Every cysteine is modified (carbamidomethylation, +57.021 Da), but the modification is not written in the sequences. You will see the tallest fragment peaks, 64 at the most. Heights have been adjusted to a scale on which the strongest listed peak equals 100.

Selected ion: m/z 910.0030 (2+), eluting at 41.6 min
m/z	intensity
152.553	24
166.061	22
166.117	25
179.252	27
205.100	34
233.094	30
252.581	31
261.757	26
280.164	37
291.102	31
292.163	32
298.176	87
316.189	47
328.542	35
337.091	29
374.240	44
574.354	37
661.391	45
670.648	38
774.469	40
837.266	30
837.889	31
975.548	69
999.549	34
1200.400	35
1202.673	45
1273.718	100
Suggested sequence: LTTMVANINSLSSLNIK
Conf.: 99%
Modified residues: none; Elemental formula: C78H139N21O26S; Calculated monoisotopic mass: 1817.9921 Da; Mass error: -0.4 ppm; Bond coverage: 8 of 16; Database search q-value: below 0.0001; Taxon: Flavobacterium johnsoniae; Measured neutral mass: 1817.991 Da; Residues the ladder does not order: L1-T3, M4-V5, N7-I8, N9-S10, S13-L14, N15-K17
Assigned peaks:
152.553	24	unassigned
166.061	22	unassigned
166.117	25	unassigned
179.252	27	unassigned
205.100	34	internal TM-CO
233.094	30	internal TM
252.581	31	unassigned
261.757	26	unassigned
280.164	37	unassigned
291.102	31	unassigned
292.163	32	unassigned
298.176	87	b3-H2O
316.189	47	b3
328.542	35	unassigned
337.091	29	unassigned
374.240	44	y3
574.354	37	y5
661.391	45	y6
670.648	38	unassigned
774.469	40	y7
837.266	30	unassigned
837.889	31	unassigned
975.548	69	y9
999.549	34	unassigned
1200.400	35	unassigned
1202.673	45	y11
1273.718	100	y12

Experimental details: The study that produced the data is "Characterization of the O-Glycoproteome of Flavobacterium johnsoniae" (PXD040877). Derived from Flavobacterium johnsoniae UW101. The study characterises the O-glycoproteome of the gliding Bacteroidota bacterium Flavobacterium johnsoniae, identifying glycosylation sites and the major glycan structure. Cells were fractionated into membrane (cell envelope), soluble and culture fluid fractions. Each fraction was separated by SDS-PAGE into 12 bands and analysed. Experimental condition: strain: UW101; extract: SDS-PAGE gel bands, trypsin digest. Proteins were proteolysed with trypsin. The spectra were recorded on Orbitrap Fusion Lumos.